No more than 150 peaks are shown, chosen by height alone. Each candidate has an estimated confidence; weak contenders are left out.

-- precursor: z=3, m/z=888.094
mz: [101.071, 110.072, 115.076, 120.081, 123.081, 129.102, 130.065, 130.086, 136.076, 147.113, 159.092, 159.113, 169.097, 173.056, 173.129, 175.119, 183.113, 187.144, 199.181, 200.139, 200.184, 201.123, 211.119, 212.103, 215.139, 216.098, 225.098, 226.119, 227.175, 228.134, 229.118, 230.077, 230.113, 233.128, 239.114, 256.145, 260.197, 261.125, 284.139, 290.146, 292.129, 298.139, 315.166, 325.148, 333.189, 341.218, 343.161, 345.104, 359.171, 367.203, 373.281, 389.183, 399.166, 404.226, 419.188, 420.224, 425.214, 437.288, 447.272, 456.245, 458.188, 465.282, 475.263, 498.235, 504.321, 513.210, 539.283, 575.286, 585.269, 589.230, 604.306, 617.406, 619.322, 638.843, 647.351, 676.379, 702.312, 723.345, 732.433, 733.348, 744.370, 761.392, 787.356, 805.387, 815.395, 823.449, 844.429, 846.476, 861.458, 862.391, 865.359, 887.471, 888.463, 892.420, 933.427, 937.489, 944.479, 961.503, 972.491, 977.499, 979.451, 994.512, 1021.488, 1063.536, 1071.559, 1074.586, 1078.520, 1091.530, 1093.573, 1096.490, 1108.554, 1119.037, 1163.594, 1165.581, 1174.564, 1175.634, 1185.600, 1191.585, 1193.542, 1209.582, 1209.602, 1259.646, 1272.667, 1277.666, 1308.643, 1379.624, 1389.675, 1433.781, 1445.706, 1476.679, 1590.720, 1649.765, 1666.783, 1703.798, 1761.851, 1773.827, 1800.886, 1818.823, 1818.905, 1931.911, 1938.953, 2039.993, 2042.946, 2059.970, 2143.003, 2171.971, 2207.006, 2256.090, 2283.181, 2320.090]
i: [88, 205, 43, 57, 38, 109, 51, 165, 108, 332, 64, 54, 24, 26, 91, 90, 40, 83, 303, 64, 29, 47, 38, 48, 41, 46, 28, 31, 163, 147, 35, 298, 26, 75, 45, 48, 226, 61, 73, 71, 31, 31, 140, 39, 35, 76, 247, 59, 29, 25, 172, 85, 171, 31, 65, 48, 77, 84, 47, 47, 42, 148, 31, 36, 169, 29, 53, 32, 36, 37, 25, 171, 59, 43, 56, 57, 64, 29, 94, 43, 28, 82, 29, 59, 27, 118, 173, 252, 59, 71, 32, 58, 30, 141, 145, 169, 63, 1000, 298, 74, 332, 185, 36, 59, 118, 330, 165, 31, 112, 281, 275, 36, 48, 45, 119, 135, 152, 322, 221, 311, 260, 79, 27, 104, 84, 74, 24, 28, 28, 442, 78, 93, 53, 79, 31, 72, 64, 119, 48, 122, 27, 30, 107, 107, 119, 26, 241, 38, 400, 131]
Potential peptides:
#1 DGGLLM(ox)QLDGNSHVIYAEEEAAGTR | more likely than not, 70%
#2 DGGLLM(ox)QLNGNSHVIYAEEEAAGTR isolated at M+1 | less likely, 20%
Precursor neutral mass: 2661.260 Da
Peak assignments, assuming the first:
ion	m/z
immonium Q	101.071
immonium H	110.072
immonium Y	136.076
b2	173.056
y1	175.119
int AGT-H2O	212.103
int GGL	228.134
b3	230.077
int AGT	230.113
a4	315.166
b4-H2O	325.148
y3	333.189
int GGLL	341.218
b4	343.161
int LM(ox)Q	389.183
y4	404.226
b5	456.245
y5	475.263
b6-CH4SO	539.283
b6-H2O	585.269
y6	604.306
y7	733.348
b8	844.429
y8	862.391
b17-NH3++	892.420
y9	933.427
y19-H2O++	1021.488
y10	1096.490
y11	1209.582
y12	1308.643
b14-CH4SO	1389.675
y13	1445.706
y16	1703.798
y17	1818.823
y18	1931.911
y19-NH3	2042.946
y19	2059.970
y20-CH4SO	2143.003
y20	2207.006
y21-CH4SO	2256.090
y21	2320.090

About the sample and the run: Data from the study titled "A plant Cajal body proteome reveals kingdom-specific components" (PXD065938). The biological material was derived from Nicotiana benthamiana. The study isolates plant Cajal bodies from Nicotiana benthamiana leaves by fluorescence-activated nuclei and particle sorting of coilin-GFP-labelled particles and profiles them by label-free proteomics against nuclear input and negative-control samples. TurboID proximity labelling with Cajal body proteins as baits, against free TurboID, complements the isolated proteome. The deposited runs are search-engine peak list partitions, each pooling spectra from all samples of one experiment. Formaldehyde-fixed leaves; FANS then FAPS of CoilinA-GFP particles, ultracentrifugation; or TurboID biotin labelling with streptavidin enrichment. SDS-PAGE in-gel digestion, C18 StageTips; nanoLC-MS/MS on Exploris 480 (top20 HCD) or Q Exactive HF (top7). Enzyme used for proteolysis: trypsin. Charge deconvolution was applied to those fragments whose charge was readable.